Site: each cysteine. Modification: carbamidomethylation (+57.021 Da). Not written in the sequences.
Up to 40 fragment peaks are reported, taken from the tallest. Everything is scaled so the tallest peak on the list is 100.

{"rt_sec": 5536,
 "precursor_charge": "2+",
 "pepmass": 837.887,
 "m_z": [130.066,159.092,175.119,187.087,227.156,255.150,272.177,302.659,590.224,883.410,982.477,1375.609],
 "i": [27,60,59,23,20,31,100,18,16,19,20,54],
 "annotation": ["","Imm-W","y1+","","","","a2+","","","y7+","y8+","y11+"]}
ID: WIDYDVELYSTDR (strong, 90%)
PTMs: none
Share of listed intensity explained: 70%
Cleavages seen: 4 of 12
Neutral mass: 1673.759 Da
Residues the ladder does not order: W1-I2, D3-D5, E7-D12

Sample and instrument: Taxon: Microbacterium sp. LEw-1055. Conditions of this sample: strain: Viu22. Protease for the digest: trypsin. Data were collected on Q Exactive HF.